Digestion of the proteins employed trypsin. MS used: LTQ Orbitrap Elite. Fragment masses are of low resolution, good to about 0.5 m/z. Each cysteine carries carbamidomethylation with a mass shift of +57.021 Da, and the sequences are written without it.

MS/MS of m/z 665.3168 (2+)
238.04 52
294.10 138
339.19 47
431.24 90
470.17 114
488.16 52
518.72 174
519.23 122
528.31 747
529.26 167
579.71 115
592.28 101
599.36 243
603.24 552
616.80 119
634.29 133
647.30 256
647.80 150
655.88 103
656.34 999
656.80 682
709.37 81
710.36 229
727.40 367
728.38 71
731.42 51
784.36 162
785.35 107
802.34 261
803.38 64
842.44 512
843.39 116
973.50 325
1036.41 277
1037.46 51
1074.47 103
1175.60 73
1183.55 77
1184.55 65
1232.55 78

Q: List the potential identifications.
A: PGTTMDQAPHFK
Estimated confidence: 99%

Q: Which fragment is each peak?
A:
* 294.10 = y2
* 431.24 = y3
* 528.31 = y4
* 599.36 = y5
* 727.40 = y6
* 842.44 = y7
* 973.50 = y8
* 1074.47 = y9
* 1175.60 = y10
* 1232.55 = y11
* 616.80 = y11^2+
* 488.16 = b5
* 603.24 = b6
* 731.42 = b7
* 802.34 = b8
* 1036.41 = b10
* 518.72 = b10^2+
* 1183.55 = b11
* 592.28 = b11^2+
* 709.37 = y6-18
* 710.36 = y6-17
* 238.04 = b3-18
* 339.19 = b4-18
* 470.17 = b5-18
* 784.36 = b8-18
* 656.34 = p-18^2+
* 529.26 = y4 M+1
* 728.38 = y6 M+1
* 803.38 = b8 M+1
* 843.39 = y7 M+1
* 1037.46 = b10 M+1
* 1184.55 = b11 M+1

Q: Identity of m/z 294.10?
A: The annotation at m/z 294.10 is y2, which stands for the last 2 residues (FK), charge 1+.

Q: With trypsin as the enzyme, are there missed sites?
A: There are none.

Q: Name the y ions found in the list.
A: y2, y3, y4, y5, y6, y7, y8, y9, y10 and y11.